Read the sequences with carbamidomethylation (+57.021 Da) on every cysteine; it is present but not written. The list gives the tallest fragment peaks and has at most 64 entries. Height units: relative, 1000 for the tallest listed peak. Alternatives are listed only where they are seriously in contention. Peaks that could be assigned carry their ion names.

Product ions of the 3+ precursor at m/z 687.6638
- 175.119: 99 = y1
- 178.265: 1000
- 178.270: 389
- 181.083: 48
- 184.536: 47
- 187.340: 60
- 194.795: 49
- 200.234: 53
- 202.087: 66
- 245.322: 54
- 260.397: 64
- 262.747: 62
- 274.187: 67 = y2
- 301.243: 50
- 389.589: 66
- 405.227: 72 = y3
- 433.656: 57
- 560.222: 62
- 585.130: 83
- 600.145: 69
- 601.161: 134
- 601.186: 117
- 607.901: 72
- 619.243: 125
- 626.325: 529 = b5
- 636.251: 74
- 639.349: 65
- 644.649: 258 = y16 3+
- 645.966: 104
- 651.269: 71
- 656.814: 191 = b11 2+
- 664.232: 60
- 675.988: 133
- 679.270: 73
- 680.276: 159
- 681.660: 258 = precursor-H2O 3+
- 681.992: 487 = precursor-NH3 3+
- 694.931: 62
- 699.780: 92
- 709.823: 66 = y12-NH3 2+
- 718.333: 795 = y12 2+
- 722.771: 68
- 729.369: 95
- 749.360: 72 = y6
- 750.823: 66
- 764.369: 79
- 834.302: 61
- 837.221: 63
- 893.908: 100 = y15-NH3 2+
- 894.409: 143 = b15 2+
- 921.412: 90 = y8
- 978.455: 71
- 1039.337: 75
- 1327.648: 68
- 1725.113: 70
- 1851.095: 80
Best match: EKPRDQRTEGDSQEMVR (prob. 90%)
PTMs: none | Molecular formula: C81H137N29O32S | Precursor error: -0.5 ppm | Explained intensity: 42% | Bond coverage: 7 of 16 | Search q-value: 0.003 | Source protein: Inhibitor of nuclear factor kappa-B kinase subunit beta (IKBKB, O14920) | Order not shown by the fragments: K2-D5, Q6-E9, G10-D11, S12-E14

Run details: Origin (species): Homo sapiens. Conditions of this sample: material: recombinant IKKbeta with IkBalpha peptide. enzyme=trypsin. The spectra were recorded on Orbitrap Fusion Lumos.